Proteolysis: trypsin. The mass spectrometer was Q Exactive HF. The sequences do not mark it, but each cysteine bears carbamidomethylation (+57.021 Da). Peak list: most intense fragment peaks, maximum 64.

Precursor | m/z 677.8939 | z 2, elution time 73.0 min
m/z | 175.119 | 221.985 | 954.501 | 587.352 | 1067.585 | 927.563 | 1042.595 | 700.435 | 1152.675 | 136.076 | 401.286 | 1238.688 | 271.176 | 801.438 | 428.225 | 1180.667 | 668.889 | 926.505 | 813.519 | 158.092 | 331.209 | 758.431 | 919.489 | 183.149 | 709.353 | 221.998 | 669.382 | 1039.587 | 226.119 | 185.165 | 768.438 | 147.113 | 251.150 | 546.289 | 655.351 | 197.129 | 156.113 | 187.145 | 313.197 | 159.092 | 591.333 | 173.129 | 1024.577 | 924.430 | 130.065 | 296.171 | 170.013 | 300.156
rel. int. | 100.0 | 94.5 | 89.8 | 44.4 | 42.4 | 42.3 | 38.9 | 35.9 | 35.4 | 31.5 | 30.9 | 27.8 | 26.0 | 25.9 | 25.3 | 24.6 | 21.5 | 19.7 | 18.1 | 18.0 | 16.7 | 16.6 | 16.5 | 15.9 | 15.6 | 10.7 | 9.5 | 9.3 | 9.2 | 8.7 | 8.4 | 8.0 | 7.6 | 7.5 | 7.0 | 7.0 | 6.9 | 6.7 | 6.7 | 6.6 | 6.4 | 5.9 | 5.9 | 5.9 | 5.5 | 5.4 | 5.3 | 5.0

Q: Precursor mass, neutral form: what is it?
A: A neutral mass of 1353.773 Da follows from (m/z − 1.00728) × 2.

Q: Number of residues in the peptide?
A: Residue count: 12.

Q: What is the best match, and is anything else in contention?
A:
#1 VGRDNLIGEIIR | 0.99

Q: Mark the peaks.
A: y1-NH3 158.092, y1 175.119, y2-NH3 271.176, b3-NH3 296.171, IGE internal 300.156, b3 313.197, y3 401.286, b4 428.225, y5 587.352, y10-NH3 2+ 591.333, b6 655.351, precursor-H2O 2+ 668.889, precursor-NH3 2+ 669.382, y6 700.435, b7 768.438, y7 813.519, a9 926.505, y8 927.563, b9 954.501, y9-H2O 1024.577, a10 1039.587, y9 1042.595, b10 1067.585, a11 1152.675, b11 1180.667, y11-NH3 1238.688